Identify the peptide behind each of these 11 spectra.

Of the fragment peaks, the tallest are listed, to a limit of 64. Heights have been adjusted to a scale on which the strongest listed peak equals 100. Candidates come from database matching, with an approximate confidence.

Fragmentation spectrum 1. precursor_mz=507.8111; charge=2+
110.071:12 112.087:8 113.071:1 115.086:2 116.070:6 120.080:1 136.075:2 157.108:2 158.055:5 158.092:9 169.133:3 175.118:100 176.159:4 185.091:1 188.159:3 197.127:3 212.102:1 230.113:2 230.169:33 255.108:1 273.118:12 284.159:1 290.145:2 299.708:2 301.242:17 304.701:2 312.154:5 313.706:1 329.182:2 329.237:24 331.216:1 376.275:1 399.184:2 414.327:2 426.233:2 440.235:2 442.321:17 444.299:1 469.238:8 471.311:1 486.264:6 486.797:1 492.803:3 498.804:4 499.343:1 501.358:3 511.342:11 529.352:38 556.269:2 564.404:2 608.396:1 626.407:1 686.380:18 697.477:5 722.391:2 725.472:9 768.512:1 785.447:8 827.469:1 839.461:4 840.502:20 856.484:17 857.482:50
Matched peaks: 175.118 = y(1) +R, 290.145 = y(2) +D, 486.264 = y(4) +PV, 686.380 = y(6) +LS, 329.237 = b(1) +[TMT6plex]-V, 442.321 = b(2) +L, 529.352 = b(3) +S, 626.407 = b(4) +P, 725.472 = b(5) +V, 840.502 = b(6) +D, 157.108 = y(1)-H2O, 158.092 = y(1)-NH3, 273.118 = y(2)-NH3, 469.238 = y(4)-NH3, 556.269 = y(5)-NH3, 511.342 = b(3)-H2O, 608.396 = b(4)-H2O, 301.242 = a(1), 414.327 = a(2), 501.358 = a(3), 697.477 = a(5), 498.804 = p-H2O²⁺, 169.133 = int PV-CO, 185.091 = int SP, 197.127 = int PV, 284.159 = int SPV, 312.154 = int PVD, 399.184 = int SPVD, 112.087 = imm. R-NH3, 230.169 = whole tag
Proposed peptides: {"[TMT6plex]-VLSPVDR": "99%"}

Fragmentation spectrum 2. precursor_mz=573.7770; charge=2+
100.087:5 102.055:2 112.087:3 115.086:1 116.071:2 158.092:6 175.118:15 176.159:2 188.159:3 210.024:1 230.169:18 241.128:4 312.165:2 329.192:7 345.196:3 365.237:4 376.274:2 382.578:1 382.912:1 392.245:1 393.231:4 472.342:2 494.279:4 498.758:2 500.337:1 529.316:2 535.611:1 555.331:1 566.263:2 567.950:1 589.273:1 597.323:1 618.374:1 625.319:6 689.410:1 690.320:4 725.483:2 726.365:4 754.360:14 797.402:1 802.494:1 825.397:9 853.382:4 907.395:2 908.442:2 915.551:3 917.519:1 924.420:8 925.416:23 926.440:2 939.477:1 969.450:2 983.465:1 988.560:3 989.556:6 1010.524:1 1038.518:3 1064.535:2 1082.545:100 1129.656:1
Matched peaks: 175.118 = y(1) +R, 393.231 = b(1) +[TMT6plex]-Y, 494.279 = b(2) +T, 625.319 = b(3) +M, 754.360 = b(4) +E, 825.397 = b(5) +A, 158.092 = y(1)-NH3, 329.192 = y(3)-CH4SO, 589.273 = y(5)-CH4SO, 690.320 = y(6)-CH4SO, 365.237 = a(1), 597.323 = a(3), 726.365 = a(4), 797.402 = a(5), 102.055 = imm. E, 112.087 = imm. R-NH3, 230.169 = whole tag
Proposed peptides: {"[TMT6plex]-YTMEAM[Oxidation]R": "98%"}

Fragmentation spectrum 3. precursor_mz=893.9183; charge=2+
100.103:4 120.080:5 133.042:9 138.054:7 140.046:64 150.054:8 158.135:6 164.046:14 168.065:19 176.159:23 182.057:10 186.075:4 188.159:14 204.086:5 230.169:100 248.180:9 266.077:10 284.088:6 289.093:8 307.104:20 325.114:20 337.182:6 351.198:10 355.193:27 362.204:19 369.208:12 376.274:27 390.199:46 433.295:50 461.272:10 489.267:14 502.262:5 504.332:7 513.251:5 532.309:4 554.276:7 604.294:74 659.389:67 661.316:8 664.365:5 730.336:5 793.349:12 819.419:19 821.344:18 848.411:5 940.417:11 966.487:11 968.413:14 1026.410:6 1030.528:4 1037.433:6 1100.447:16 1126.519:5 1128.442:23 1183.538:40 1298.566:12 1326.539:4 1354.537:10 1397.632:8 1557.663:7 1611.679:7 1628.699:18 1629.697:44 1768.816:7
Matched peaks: 376.274 = y(1) +K[TMT6plex], 433.295 = y(2) +G, 659.389 = y(4) +PE, 819.419 = y(5) +C[Carbamidomethyl], 966.487 = y(6) +F, 1126.519 = y(7) +C[Carbamidomethyl], 1183.538 = y(8) +G, 1298.566 = y(9) +D, 1397.632 = y(10) +V, 390.199 = b(1) +[TMT6plex]-C[Carbamidomethyl], 489.267 = b(2) +V, 604.294 = b(3) +D, 661.316 = b(4) +G, 821.344 = b(5) +C[Carbamidomethyl], 968.413 = b(6) +F, 1128.442 = b(7) +C[Carbamidomethyl], 1354.537 = b(9) +PE, 362.204 = a(1), 461.272 = a(2), 793.349 = a(5), 940.417 = a(6), 1100.447 = a(7), 1326.539 = a(9), 120.080 = imm. F, 133.042 = imm. C(cam), 230.169 = whole tag
Proposed peptides: {"[TMT6plex]-C[Carbamidomethyl]VDGC[Carbamidomethyl]FC[Carbamidomethyl]PEGK[TMT6plex]": "99%"}

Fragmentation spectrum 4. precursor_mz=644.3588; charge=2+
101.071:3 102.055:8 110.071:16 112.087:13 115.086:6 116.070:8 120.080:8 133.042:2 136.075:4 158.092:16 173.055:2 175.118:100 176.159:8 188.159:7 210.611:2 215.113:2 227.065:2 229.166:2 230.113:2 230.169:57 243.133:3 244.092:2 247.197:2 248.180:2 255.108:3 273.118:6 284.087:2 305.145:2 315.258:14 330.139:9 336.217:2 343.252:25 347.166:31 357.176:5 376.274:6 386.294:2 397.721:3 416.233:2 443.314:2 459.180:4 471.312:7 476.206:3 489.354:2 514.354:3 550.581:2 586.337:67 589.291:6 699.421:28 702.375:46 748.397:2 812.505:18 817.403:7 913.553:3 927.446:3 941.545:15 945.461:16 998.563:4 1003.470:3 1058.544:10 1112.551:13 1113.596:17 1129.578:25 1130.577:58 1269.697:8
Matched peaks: 175.118 = y(1) +R, 347.166 = y(3) +GD, 476.206 = y(4) +E, 589.291 = y(5) +L, 702.375 = y(6) +I, 817.403 = y(7) +D, 945.461 = y(8) +Q, 343.252 = b(1) +[TMT6plex]-L, 471.312 = b(2) +Q, 586.337 = b(3) +D, 699.421 = b(4) +I, 812.505 = b(5) +L, 941.545 = b(6) +E, 998.563 = b(7) +G, 1113.596 = b(8) +D, 158.092 = y(1)-NH3, 273.118 = y(2)-NH3, 330.139 = y(3)-NH3, 459.180 = y(4)-NH3, 927.446 = y(8)-H2O, 315.258 = a(1), 443.314 = a(2), 913.553 = a(6), 173.055 = int GD, 243.133 = int LE, 244.092 = int QD, 357.176 = int QDI, 101.071 = imm. Q, 102.055 = imm. E, 112.087 = imm. R-NH3, 230.169 = whole tag
Proposed peptides: {"[TMT6plex]-LQDILEGDR": "99%"}

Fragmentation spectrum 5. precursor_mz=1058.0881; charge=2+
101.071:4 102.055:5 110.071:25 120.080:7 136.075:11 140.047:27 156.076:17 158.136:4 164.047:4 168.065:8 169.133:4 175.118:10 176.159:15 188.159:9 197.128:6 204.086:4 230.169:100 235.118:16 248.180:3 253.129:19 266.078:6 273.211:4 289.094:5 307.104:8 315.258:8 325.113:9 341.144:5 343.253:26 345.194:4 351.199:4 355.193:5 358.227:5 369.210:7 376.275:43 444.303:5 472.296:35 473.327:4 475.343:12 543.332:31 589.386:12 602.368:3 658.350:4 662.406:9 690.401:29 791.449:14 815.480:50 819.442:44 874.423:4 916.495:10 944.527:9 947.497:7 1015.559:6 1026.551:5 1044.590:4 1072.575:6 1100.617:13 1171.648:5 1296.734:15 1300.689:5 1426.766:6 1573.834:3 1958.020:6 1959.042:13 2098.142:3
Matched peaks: 376.275 = y(1) +K[TMT6plex], 475.343 = y(2) +V, 589.386 = y(3) +N, 815.480 = y(5) +PE, 944.527 = y(6) +E, 1100.617 = y(8) +GV, 1296.734 = y(10) +PV, 343.253 = b(1) +[TMT6plex]-L, 472.296 = b(2) +E, 543.332 = b(3) +A, 690.401 = b(4) +F, 819.442 = b(5) +E, 916.495 = b(6) +P, 1015.559 = b(7) +V, 1072.575 = b(8) +G, 1171.648 = b(9) +V, 1300.689 = b(10) +E, 315.258 = a(1), 444.303 = a(2), 662.406 = a(4), 791.449 = a(5), 1044.590 = a(8), 169.133 = int PV-CO, 197.128 = int PV, 341.144 = int PEN, 102.055 = imm. E, 120.080 = imm. F, 230.169 = whole tag
Proposed peptides: {"[TMT6plex]-LEAFEPVGVEPENVK[TMT6plex]": "99%"}

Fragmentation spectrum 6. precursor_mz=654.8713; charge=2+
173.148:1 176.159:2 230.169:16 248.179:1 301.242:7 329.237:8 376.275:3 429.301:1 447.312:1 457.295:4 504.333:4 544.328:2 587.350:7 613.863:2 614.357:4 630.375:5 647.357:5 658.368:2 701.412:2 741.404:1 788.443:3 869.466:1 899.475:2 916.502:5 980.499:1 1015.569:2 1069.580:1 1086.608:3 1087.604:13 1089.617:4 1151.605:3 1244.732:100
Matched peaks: 376.275 = y(1) +K[TMT6plex], 447.312 = y(2) +A, 504.333 = y(3) +G, 980.499 = y(7), 329.237 = b(1) +[TMT6plex]-V, 457.295 = b(2) +Q, 544.328 = b(3) +S, 658.368 = b(4) +N, 701.412 = y(5)-CH4SO, 788.443 = y(6)-CH4SO, 916.502 = y(7)-CH4SO, 741.404 = b(5)-CH4SO, 869.466 = b(7)-CH4SO, 301.242 = a(1), 429.301 = a(2), 630.375 = a(4), 230.169 = whole tag
Proposed peptides: {"[TMT6plex]-VQSNM[Oxidation]GAK[TMT6plex]": "99%"}

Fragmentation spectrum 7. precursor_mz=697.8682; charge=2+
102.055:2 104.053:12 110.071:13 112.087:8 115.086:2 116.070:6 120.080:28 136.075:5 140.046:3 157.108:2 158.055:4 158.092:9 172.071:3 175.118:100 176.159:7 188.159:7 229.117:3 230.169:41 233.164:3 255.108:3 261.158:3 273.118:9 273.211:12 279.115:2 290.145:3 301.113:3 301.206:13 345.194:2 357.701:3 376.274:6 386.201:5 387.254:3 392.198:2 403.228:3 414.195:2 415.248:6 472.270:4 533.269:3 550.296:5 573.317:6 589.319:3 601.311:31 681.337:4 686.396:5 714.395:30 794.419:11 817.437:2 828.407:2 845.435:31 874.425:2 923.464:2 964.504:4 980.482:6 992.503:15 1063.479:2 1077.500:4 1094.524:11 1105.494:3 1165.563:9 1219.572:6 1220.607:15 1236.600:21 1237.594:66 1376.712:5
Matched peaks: 175.118 = y(1) +R, 290.145 = y(2) +D, 403.228 = y(3) +L, 550.296 = y(4) +F, 681.337 = y(5) +M, 794.419 = y(6) +I, 923.464 = y(7) +E, 980.482 = y(8) +G, 1094.524 = y(9) +N, 301.206 = b(1) +[TMT6plex]-A, 415.248 = b(2) +N, 472.270 = b(3) +G, 601.311 = b(4) +E, 714.395 = b(5) +I, 845.435 = b(6) +M, 992.503 = b(7) +F, 1220.607 = b(9) +LD, 157.108 = y(1)-H2O, 158.092 = y(1)-NH3, 273.118 = y(2)-NH3, 386.201 = y(3)-NH3, 533.269 = y(4)-NH3, 1077.500 = y(9)-NH3, 828.407 = b(6)-NH3, 273.211 = a(1), 387.254 = a(2), 573.317 = a(4), 686.396 = a(5), 817.437 = a(6), 964.504 = a(7), 172.071 = int NG, 229.117 = int LD, 233.164 = int FL-CO, 261.158 = int FL, 279.115 = int MF, 301.113 = int NGE, 392.198 = int IMF, 414.195 = int NGEI, 102.055 = imm. E, 104.053 = imm. M, 112.087 = imm. R-NH3, 120.080 = imm. F, 230.169 = whole tag
Proposed peptides: {"[TMT6plex]-ANGEIMFLDR": "99%"}

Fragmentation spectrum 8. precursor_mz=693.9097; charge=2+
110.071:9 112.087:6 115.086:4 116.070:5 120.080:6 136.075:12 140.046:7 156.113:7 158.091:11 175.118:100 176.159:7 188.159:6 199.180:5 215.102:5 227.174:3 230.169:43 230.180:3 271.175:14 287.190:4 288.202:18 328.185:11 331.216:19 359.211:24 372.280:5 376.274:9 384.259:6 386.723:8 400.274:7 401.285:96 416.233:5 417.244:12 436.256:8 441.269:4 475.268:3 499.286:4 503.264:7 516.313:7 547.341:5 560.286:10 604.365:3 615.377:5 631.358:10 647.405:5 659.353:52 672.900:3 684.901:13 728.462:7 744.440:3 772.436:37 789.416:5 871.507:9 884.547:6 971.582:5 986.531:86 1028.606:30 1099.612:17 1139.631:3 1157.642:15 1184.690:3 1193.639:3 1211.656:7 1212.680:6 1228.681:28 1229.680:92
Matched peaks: 175.118 = y(1) +R, 288.202 = y(2) +I, 401.285 = y(3) +L, 516.313 = y(4) +D, 615.377 = y(5) +V, 728.462 = y(6) +I, 884.547 = y(8) +GV, 971.582 = y(9) +S, 1028.606 = y(10) +G, 359.211 = b(1) +[TMT6plex]-E, 416.233 = b(2) +G, 503.264 = b(3) +S, 560.286 = b(4) +G, 659.353 = b(5) +V, 772.436 = b(6) +I, 871.507 = b(7) +V, 986.531 = b(8) +D, 1099.612 = b(9) +L, 158.091 = y(1)-NH3, 271.175 = y(2)-NH3, 384.259 = y(3)-NH3, 499.286 = y(4)-NH3, 331.216 = a(1), 475.268 = a(3), 631.358 = a(5), 744.440 = a(6), 684.901 = p-H2O²⁺, 199.180 = int LI-CO, 215.102 = int VD, 227.174 = int LI, 328.185 = int IVD, 441.269 = int IVDL, 112.087 = imm. R-NH3, 230.169 = whole tag
Proposed peptides: {"[TMT6plex]-EGSGVIVDLIR": "99%"}

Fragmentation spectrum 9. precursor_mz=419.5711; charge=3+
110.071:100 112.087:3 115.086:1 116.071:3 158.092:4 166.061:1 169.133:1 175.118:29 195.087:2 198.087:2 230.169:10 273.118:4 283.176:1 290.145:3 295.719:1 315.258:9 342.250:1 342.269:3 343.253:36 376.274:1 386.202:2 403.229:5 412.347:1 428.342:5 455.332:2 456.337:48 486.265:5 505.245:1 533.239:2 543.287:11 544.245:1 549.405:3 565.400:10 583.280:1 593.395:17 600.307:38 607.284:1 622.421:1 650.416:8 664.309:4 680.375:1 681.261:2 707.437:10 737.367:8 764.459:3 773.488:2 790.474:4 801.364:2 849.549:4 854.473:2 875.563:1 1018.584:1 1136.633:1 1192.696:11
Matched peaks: 175.118 = y(1) +R, 290.145 = y(2) +D, 403.229 = y(3) +I, 607.284 = y(5) +GM[Oxidation], 664.309 = y(6) +G, 801.364 = y(7) +H, 343.253 = b(1) +[TMT6plex]-I, 456.337 = b(2) +I, 593.395 = b(3) +H, 650.416 = b(4) +G, 707.437 = b(5) +G, 854.473 = b(6) +M[Oxidation], 158.092 = y(1)-NH3, 273.118 = y(2)-NH3, 386.202 = y(3)-NH3, 486.265 = y(4)-CH4SO, 533.239 = y(4)-NH3, 543.287 = y(5)-CH4SO, 600.307 = y(6)-CH4SO, 737.367 = y(7)-CH4SO, 790.474 = b(6)-CH4SO, 1018.584 = b(8)-CH4SO, 315.258 = a(1), 428.342 = a(2), 565.400 = a(3), 622.421 = a(4), 195.087 = int HG, 110.071 = imm. H, 112.087 = imm. R-NH3, 230.169 = whole tag
Proposed peptides: {"[TMT6plex]-IIHGGM[Oxidation]IDR": "99%"}

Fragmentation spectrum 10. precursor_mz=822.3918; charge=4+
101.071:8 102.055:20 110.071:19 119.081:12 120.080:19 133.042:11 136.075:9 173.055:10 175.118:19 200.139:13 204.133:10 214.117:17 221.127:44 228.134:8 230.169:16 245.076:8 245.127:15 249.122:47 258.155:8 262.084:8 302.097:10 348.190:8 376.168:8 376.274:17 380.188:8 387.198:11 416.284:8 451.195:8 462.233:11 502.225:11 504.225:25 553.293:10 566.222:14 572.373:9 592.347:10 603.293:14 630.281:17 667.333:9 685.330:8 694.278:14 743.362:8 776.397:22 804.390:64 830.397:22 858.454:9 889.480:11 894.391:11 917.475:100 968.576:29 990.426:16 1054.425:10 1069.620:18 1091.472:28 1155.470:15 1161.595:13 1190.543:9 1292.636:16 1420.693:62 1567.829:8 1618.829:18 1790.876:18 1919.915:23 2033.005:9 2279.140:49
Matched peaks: 175.118 = y(1) +R, 451.195 = y(3) +EM[Oxidation], 566.222 = y(4) +D, 694.278 = y(5) +Q, 894.391 = y(7) +SL, 1054.425 = y(8) +C[Carbamidomethyl], 1155.470 = y(9) +T, 553.293 = b(3) +[TMT6plex]-GHE, 667.333 = b(4) +N, 804.390 = b(5) +H, 917.475 = b(6) +I, 1161.595 = b(8) +PF, 1292.636 = b(9) +M, 1420.693 = b(10) +Q, 1618.829 = b(12) +VV, 1790.876 = b(14) +GD, 1919.915 = b(15) +E, 2033.005 = b(16) +L, 258.155 = y(2)-CH4SO, 387.198 = y(3)-CH4SO, 502.225 = y(4)-CH4SO, 630.281 = y(5)-CH4SO, 743.362 = y(6)-CH4SO, 830.397 = y(7)-CH4SO, 990.426 = y(8)-CH4SO, 1091.472 = y(9)-CH4SO, 1190.543 = y(10)-CH4SO, 776.397 = a(5), 889.480 = a(6), 173.055 = int GD, 200.139 = int QV-CO, 228.134 = int QV, 245.076 = int DE, 245.127 = int PF, 262.084 = int TC[Carbamidomethyl], 302.097 = int GDE, 376.168 = int PFM, 504.225 = int PFMQ, 603.293 = int PFMQV, 101.071 = imm. Q, 102.055 = imm. E, 110.071 = imm. H, 120.080 = imm. F, 133.042 = imm. C(cam), 230.169 = whole tag
Proposed peptides: {"[TMT6plex]-GHENHIPFMQVVGDELVTC[Carbamidomethyl]SLQDEM[Oxidation]R": "99%"}

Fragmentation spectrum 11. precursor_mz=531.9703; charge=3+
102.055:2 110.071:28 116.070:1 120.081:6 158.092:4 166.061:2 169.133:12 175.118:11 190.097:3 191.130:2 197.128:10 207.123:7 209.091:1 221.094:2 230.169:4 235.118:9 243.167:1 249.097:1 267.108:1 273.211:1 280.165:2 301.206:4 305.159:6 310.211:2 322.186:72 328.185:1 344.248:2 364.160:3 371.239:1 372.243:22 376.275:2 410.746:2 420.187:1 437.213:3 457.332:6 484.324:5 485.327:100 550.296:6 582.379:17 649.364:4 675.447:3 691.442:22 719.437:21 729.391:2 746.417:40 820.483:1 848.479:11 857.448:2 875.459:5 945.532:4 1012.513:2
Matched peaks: 175.118 = y(1) +R, 322.186 = y(2) +F, 437.213 = y(3) +D, 550.296 = y(4) +L, 649.364 = y(5) +V, 746.417 = y(6) +P, 875.459 = y(7) +E, 1012.513 = y(8) +H, 301.206 = b(1) +[TMT6plex]-A, 372.243 = b(2) +A, 485.327 = b(3) +L, 582.379 = b(4) +P, 719.437 = b(5) +H, 848.479 = b(6) +E, 945.532 = b(7) +P, 158.092 = y(1)-NH3, 305.159 = y(2)-NH3, 420.187 = y(3)-NH3, 729.391 = y(6)-NH3, 857.448 = y(7)-H2O, 273.211 = a(1), 344.248 = a(2), 457.332 = a(3), 691.442 = a(5), 820.483 = a(6), 169.133 = int PV-CO, 197.128 = int PV, 207.123 = int PH-CO, 235.118 = int PH, 249.097 = int HE-H2O, 267.108 = int HE, 310.211 = int PVL, 328.185 = int VLD, 364.160 = int PHE, 102.055 = imm. E, 110.071 = imm. H, 120.081 = imm. F, 230.169 = whole tag
Proposed peptides: {"[TMT6plex]-AALPHEPVLDFR": "99%"}

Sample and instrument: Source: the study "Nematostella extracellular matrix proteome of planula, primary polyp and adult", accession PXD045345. The analysed material came from Nematostella vectensis. Digest: trypsin. Spectra were acquired on Q Exactive.